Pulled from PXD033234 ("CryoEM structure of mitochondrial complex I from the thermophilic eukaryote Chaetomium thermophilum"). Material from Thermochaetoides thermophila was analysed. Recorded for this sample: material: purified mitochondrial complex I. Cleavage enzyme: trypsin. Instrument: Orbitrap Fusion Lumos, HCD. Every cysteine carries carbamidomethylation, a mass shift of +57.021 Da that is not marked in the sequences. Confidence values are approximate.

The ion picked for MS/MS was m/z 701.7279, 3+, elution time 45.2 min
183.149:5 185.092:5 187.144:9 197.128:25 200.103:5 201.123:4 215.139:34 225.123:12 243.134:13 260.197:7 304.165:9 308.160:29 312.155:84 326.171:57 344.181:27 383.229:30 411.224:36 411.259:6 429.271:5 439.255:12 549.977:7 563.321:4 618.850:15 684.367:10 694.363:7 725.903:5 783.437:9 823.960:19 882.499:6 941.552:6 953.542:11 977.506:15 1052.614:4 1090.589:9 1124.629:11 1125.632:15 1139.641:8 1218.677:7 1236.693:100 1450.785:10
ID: EITIPVDVPSVAVVHTADIK
Probability: 99%
Mods: none
Formula: C95H159N23O30
Calculated monoisotopic mass: 2102.1623 Da
Explained intensity: 80%
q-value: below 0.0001
From protein: Putative rab guanyl-nucleotide exchange factor (CTHT_0000130, G0RXR6)
Peak identities:
1236.693	y12
312.155	internal-PVD
326.171	b3-H2O
411.224	internal-PVDV
215.139	a2
383.229	internal-VPSV
344.181	b3
197.128	internal-PV
823.960	y16^2
618.850	y12^2
243.134	b2
225.123	b2-H2O
439.255	b4-H2O
953.542	y9
684.367	y6
1450.785	y14
783.437	y7
1139.641	y11
1218.677	y12-H2O
260.197	y2
411.259	internal-TIPV
882.499	y8
185.092	internal-PS
725.903	y14^2
1052.614	y10